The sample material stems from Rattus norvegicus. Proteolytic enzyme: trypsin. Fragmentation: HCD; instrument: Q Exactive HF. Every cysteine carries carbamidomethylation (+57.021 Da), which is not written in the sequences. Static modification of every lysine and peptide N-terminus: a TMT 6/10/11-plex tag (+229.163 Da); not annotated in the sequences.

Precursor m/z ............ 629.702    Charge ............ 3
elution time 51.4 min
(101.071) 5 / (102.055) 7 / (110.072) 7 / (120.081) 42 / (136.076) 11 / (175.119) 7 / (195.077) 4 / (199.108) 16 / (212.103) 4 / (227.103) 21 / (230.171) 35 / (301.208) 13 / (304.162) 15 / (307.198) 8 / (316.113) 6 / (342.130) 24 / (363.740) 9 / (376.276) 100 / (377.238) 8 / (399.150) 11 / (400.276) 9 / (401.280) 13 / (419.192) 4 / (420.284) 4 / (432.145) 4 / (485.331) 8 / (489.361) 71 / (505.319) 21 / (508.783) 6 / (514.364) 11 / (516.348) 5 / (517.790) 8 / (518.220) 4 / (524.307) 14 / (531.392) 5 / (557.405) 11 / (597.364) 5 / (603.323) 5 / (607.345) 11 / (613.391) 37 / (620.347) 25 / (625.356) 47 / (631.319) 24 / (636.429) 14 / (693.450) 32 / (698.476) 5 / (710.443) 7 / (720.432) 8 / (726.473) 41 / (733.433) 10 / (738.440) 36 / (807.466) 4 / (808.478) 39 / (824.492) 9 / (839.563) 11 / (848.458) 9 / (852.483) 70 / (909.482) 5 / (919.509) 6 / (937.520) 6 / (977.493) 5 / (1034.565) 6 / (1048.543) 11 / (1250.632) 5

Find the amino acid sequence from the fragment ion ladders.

The precursor ion (m/z 629.702, charge 3+) has a neutral mass of 1886.084 Da.

Reading from the C-terminal end, the y series starts at water plus a proton (19.018):
y1 376.276: +357.258 = K(+229.16)
y2 505.319: +129.043 = E
y3 620.347: +115.028 = D
y4 733.433: +113.086 = L/I
y5 848.458: +115.025 = D
y6 977.493: +129.035 = E
y7 1048.543: +71.050 = A
The last y ion falls 838.55 short of MH+, which corresponds to a stretch of undetermined residues

From a start of one proton (1.007), the b ions read from the N-terminal end:
b1 301.208: +300.201 = A with the terminal +229.16
b3 485.331: +184.123 = a gap consistent with A + L/I
b4 613.391: +128.060 = Q
b5 726.473: +113.082 = L/I
b6 839.563: +113.090 = L/I

That gives A[184.123]QLLAEDLDEK; these steps do not settle the rest. Any L could be I.

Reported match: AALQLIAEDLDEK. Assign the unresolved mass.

184.123 = AL (calculated 184.121)
Peptide mass: 1886.077 Da (calculated).

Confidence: near certain, 99%
Marked peaks: {"376.276": "y1", "505.319": "y2", "620.347": "y3", "733.433": "y4", "848.458": "y5", "977.493": "y6", "1048.543": "y7", "301.208": "b1", "485.331": "b3", "613.391": "b4", "726.473": "b5", "839.563": "b6", "603.323": "y3-17", "698.476": "a5", "316.113": "int(AED)", "101.071": "Imm-Q", "102.055": "Imm-E", "230.171": "tag ion"}